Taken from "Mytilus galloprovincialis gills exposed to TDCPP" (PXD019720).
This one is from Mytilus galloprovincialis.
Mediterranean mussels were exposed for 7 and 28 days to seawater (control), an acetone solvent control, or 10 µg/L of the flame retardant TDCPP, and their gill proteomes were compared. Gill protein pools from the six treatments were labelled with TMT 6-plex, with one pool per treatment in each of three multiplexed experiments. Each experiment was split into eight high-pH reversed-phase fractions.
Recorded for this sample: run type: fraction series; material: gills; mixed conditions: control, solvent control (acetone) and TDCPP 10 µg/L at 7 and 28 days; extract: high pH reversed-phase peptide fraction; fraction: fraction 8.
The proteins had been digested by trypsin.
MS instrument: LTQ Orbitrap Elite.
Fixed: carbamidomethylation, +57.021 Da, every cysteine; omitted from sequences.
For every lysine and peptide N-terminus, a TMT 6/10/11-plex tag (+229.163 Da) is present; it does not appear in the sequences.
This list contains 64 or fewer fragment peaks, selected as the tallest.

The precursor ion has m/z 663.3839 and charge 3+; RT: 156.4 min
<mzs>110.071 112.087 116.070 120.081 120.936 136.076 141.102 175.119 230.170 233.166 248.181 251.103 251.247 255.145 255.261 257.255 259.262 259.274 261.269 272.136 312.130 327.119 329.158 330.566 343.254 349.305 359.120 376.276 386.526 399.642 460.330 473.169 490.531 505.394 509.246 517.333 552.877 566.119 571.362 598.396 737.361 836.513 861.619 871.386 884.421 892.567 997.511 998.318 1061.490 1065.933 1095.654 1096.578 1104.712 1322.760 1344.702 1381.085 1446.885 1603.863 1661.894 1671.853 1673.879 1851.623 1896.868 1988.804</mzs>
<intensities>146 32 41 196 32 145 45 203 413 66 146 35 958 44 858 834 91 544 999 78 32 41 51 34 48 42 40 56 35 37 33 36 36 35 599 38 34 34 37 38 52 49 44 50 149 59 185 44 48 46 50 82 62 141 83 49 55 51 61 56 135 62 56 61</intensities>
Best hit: GKFTVLFIDYGNR (0.99)
Modifications: only the fixed ones | Theoretical neutral mass: 1987.1297 Da | Bond coverage: 7 of 12 | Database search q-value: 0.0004 | From protein: Staphylococcal nuclease domain-containing protein 1 (MGAL_10B092222A, A0A8B6CGD1) | Residues: 805-817 | Organism: Mytilus galloprovincialis | Observed mass: 1987.130 Da
Explained peaks: 175.119 (y1) | 509.246 (y4) | 737.361 (y6) | 884.421 (y7) | 997.511 (y8) | 1096.578 (y9) | 1344.702 (y11) | 892.567 (b4) | 1104.712 (b6) | 272.136 (y2-NH3) | 329.158 (y3-NH3) | 112.087 (imm(R-NH3)) | 120.081 (imm(F)) | 136.076 (imm(Y)) | 230.170 (cleaved tag)